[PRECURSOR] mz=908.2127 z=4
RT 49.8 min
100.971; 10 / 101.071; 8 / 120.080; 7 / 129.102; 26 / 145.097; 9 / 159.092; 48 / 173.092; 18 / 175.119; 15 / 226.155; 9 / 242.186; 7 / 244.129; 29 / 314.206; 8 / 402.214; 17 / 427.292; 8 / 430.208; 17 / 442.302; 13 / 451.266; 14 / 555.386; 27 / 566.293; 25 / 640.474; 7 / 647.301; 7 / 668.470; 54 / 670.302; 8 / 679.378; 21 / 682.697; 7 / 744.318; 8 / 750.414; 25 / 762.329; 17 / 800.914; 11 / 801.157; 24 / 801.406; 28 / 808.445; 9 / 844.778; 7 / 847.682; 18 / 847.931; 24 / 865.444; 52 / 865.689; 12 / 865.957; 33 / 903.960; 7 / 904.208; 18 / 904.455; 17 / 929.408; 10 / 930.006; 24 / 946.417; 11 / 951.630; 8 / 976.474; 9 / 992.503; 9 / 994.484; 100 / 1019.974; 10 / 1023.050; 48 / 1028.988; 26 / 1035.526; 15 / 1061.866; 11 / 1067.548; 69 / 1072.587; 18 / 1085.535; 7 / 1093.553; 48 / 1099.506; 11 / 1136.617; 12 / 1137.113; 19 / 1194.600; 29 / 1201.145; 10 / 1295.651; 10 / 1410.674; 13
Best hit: TAAWPKDEAEMQQVWKDMVEEQLLSEILRR
Confidence: strong
PTMs: none
Theoretical neutral mass: 3628.8018 Da
Precursor mass error: +5.5 ppm
Protein's organism: Akkermansia muciniphila
What each peak is: Imm-Q (101.071), a2 (145.097), Imm-W (159.092), b2 (173.092), y1 (175.119), b3 (244.129), internal LLS (314.206), a4 (402.214), b4 (430.208), internal PKDEAE (670.302), y13++ (808.445), y14++ (865.957), parent-NH3++++ (903.960), parent-NH3++++ 13C (904.208), parent-NH3++++ 13C2 (904.455), y15++ (930.006), y24+++ (992.503), y16++ (1023.050), y26+++ (1067.548), y17++ (1072.587), b10 (1099.506), y18++ (1136.617), y18++ 13C (1137.113)
Another precursor seems to contribute: LKSIIIPSVSFEDTTVEDAIDYLR, charge 3, m/z 908.82; its peaks: b2 (242.186), b4 (442.302), y3 (451.266), b5 (555.386), y4 (566.293), b6 (668.470), y5 (679.378), y6 (750.414), y7 (865.444), b9 (951.630), y8 (994.484), y9 (1093.553), y10 (1194.600), y11 (1295.651), y12 (1410.674)

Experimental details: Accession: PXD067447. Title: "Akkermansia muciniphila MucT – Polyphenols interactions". Species of origin: Akkermansia muciniphila ATCC BAA-835. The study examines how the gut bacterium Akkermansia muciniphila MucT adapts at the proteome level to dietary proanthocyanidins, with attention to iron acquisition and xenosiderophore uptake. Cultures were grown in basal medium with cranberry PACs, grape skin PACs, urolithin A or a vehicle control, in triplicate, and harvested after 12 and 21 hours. Conditions of this sample: strain: MucT (ATCC BAA-835); material: cells; medium: basal medium; treatment: vehicle control; time: 12 h. Proteolysis was carried out with trypsin. Mass spectrometer Orbitrap Exploris 480, fragmentation HCD.